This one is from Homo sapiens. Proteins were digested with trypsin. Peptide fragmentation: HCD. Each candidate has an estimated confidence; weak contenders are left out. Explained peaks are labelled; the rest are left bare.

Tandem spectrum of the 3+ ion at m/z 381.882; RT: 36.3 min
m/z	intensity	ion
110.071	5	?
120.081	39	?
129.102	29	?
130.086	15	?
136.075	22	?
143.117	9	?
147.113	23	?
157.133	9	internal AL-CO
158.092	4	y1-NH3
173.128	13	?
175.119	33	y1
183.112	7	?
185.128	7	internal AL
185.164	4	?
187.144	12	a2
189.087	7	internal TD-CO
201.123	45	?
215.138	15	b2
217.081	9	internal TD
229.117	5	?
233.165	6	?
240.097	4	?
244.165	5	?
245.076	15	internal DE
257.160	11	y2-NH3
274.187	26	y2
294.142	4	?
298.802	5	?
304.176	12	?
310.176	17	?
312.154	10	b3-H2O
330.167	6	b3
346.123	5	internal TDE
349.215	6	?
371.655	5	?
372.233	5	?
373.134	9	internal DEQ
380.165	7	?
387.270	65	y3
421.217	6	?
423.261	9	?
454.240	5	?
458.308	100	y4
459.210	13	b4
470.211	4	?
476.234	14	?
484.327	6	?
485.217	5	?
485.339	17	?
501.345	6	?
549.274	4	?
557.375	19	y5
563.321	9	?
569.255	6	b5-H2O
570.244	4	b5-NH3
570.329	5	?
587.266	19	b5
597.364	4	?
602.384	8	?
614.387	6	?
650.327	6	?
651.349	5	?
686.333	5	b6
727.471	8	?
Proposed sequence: LTDEQVALVR
Probability: 99%
Formula: C49H86N14O17
Monoisotopic mass: 1142.6295 Da
Matched intensity: 49%
Bond coverage: 8 of 9
Organism: Homo sapiens
Precursor neutral mass: 1142.624 Da